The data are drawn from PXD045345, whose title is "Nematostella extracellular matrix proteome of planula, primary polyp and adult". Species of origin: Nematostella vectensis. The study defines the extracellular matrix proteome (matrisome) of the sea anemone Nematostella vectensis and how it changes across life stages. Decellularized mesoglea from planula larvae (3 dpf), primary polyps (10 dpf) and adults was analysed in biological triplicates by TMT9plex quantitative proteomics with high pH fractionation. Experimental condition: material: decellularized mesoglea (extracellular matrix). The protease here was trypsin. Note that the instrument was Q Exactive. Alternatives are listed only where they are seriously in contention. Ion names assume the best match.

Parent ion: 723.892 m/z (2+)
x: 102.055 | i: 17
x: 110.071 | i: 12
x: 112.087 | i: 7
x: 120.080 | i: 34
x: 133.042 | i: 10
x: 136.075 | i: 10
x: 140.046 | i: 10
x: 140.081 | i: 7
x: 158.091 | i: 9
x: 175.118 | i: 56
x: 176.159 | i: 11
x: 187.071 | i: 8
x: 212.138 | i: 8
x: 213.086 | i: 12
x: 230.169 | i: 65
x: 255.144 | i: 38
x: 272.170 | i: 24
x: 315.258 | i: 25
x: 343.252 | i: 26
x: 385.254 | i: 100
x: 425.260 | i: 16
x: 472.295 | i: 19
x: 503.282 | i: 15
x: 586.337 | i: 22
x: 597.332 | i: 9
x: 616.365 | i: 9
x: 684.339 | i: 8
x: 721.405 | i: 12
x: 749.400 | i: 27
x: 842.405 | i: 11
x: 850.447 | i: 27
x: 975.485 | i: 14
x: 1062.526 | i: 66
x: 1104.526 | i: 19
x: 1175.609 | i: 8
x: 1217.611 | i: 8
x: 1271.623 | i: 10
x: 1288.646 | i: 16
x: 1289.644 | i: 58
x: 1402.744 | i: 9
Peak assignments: 102.055 (immonium E), 112.087 (immonium R-NH3), 136.075 (immonium Y), 158.091 (y1-NH3), 175.118 (y1), 213.086 (internal PD), 230.169 (whole tag), 255.144 (y2-NH3), 272.170 (y2), 315.258 (a1), 343.252 (b1), 385.254 (y3), 472.295 (b2), 586.337 (b3), 597.332 (y5), 721.405 (a4), 749.400 (b4), 850.447 (b5), 975.485 (y8), 1062.526 (b7), 1104.526 (y9), 1175.609 (b8)
Top hit: (tmt)-IENYTPDLPR
Assignment confidence: 99%
Formula: C62[13C]4H104N15[15N]O20 | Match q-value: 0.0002 | Source protein: Peptidase metallopeptidase domain-containing protein (NEMVEDRAFT_v1g32224, A7RJ23) | Taxon: Nematostella vectensis